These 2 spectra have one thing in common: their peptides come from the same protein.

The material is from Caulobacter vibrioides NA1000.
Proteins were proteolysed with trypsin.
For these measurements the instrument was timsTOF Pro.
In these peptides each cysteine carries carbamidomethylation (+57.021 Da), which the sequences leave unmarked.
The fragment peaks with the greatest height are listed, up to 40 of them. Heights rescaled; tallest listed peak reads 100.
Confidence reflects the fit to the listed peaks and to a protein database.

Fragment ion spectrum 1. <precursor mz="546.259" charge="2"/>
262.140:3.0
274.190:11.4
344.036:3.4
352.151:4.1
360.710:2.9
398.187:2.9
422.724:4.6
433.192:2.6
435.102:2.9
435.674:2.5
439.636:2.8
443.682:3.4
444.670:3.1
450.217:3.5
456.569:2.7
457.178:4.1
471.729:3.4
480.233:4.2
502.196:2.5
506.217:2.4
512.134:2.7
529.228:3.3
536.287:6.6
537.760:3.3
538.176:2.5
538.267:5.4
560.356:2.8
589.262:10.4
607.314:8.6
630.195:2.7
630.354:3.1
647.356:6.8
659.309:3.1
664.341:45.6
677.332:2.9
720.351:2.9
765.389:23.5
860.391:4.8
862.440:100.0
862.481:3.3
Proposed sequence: NDPTGAFDVR
Posterior probability: 0.99
Interpreted peaks:
  274.190 y_2 +VR
  536.287 y_4 +FD
  607.314 y_5 +A
  664.341 y_6 +G
  765.389 y_7 +T
  862.440 y_8 +P
  422.724 y_8-H2O 2+
  480.233 y_9-H2O 2+
  589.262 internal PTGAFD

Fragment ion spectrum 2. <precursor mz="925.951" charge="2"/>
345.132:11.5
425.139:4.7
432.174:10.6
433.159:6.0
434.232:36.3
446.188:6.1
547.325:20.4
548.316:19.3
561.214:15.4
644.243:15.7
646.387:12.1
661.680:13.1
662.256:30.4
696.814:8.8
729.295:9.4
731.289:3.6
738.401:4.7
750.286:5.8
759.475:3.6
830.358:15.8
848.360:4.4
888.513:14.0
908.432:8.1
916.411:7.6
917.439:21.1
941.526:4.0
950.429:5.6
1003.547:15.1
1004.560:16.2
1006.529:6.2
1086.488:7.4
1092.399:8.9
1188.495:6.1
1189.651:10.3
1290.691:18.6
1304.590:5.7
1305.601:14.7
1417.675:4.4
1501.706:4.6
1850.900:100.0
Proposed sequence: TDTDQTSVDELVITGTR
Posterior probability: 0.99
Interpreted peaks:
  434.232 y_4
  547.325 y_5 +I
  646.387 y_6 +V
  759.475 y_7 +L
  888.513 y_8 +E
  1003.547 y_9 +D
  1189.651 y_11 +SV
  1290.691 y_12 +T
  433.159 b_4
  561.214 b_5 +Q
  662.256 b_6 +T
  848.360 b_8 +SV
  1304.590 b_12
  1417.675 b_13 +I
  644.243 b_6-H2O
  731.289 b_7-H2O
  830.358 b_8-H2O
  1188.495 b_11-NH3
  1501.706 b_14-NH3
  917.439 parent-NH3 2+
  1850.900 parent
  432.174 internal DQTS
  446.188 internal TDQT

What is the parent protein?
TonB-dependent outer membrane receptor (CCNA_01738, A0A0H3C848).

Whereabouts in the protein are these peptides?
TDTDQTSVDELVITGTR (26-42), NDPTGAFDVR (731-740).

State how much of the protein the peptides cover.
3% (27 of 809 residues).